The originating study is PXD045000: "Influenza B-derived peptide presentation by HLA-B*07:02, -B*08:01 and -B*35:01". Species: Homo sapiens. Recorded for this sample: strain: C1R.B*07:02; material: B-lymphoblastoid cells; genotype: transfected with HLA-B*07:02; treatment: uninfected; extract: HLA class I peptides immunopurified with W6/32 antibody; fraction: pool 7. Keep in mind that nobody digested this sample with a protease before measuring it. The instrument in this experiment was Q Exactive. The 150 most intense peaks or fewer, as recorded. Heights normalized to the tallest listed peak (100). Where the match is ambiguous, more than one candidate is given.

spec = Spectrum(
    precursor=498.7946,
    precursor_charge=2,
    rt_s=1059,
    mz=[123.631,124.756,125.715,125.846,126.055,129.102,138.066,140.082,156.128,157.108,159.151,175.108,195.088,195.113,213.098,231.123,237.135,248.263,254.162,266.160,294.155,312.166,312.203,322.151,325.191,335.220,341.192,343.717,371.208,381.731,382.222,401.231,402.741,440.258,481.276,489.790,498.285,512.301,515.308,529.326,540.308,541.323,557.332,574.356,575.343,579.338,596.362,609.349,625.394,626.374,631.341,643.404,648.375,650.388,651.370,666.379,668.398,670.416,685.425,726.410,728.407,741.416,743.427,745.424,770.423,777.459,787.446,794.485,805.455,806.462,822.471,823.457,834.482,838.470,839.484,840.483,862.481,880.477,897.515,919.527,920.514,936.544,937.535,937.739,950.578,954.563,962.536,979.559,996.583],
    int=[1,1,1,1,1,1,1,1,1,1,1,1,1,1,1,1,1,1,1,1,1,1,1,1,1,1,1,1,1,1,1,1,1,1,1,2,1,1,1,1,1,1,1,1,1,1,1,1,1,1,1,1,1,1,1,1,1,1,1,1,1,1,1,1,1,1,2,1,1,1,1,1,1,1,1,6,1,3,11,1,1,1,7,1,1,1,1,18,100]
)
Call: RPFRKHGV, probability 0.90
Mods: none
Chemical formula: C45H73N17O9
Mass error: -3.1 ppm
Intensity explained: 69%
Residues the ladder does not order: G7-V8
Matched peaks:
175.108: y2
237.135: b2-NH3
254.162: b2
294.155: y3-H2O
312.166: y3
401.231: b3
402.741: b6-H2O^2+
440.258: y4
489.790: p-H2O^2+
540.308: b4-NH3
557.332: b4
579.338: y5-NH3
596.362: y5
668.398: b5-NH3
685.425: b5
726.410: y6-NH3
743.427: y6
794.485: a6
805.455: b6-NH3
806.462: b6-NH3 iso1
822.471: b6
823.457: y7-NH3
840.483: y7
862.481: b7-NH3
996.583: p